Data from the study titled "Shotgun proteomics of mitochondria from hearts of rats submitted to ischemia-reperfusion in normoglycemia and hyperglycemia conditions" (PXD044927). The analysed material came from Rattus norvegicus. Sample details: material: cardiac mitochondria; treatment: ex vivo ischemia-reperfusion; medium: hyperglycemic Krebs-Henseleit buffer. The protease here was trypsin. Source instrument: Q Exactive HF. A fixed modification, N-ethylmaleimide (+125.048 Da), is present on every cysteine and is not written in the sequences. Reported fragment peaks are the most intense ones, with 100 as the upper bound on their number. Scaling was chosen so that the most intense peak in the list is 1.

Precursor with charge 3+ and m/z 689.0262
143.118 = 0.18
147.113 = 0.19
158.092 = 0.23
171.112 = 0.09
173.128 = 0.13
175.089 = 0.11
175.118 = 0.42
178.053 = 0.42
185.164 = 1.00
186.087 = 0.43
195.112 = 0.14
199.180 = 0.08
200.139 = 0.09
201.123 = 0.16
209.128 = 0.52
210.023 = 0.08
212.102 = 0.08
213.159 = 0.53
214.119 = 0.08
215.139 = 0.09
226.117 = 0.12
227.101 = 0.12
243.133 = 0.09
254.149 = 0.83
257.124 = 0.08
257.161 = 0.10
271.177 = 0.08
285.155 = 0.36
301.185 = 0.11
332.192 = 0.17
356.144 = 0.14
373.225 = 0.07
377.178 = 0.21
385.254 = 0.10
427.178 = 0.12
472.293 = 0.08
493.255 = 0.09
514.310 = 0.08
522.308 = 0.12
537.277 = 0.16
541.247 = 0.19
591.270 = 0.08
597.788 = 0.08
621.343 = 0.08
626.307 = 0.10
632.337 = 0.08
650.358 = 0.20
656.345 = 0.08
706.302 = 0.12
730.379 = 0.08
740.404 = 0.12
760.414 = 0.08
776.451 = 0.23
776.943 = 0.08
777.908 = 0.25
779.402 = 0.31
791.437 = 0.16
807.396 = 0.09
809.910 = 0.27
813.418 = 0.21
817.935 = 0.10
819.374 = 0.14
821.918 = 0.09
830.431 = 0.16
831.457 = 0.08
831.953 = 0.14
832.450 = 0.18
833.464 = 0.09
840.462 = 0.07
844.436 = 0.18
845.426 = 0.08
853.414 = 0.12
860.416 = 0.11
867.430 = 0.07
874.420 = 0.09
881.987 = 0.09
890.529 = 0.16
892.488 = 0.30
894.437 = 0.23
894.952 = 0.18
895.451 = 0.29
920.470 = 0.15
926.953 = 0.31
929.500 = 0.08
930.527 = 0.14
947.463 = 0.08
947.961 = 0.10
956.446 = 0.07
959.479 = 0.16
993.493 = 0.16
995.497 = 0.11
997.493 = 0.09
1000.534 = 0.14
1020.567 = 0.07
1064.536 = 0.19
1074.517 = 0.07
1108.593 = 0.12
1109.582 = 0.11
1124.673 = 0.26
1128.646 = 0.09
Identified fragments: [(147.113, "y(1)"), (332.192, "y(3)"), (807.396, "y(7)"), (894.437, "y(8)"), (993.493, "y(9)"), (1064.536, "y(10)"), (632.337, "y(12)^2"), (809.910, "y(15)^2"), (853.414, "y(16)^2"), (926.953, "y(17)^2"), (213.159, "b(2)"), (867.430, "b(16)^2"), (257.161, "y(2)-H2O"), (830.431, "y(8)-CH4SO"), (929.500, "y(9)-CH4SO"), (1000.534, "y(10)-CH4SO"), (777.908, "y(15)-CH4SO^2"), (844.436, "y(16)-H2O^2"), (894.952, "y(17)-CH4SO^2"), (185.164, "a(2)"), (271.177, "internal-AKA"), (356.144, "internal-PEE"), (427.178, "internal-PEEA"), (626.307, "internal-PEEAKA"), (895.451, "y(17)-CH4SO^2+i")]
Sequence: IVFSPEEAKAVSSQM(+15.99)IGQK
ID confidence: 99%
PTMs: oxidation on M15
Formula: C90H149N23O30S
Calculated mass: 2064.0561 Da
Backbone bonds with an ion: 10 of 18
Measured neutral mass: 2064.057 Da
Residues the ladder does not order: I1-V2, P5-E7, A8-K9, S13-I16, G17-Q18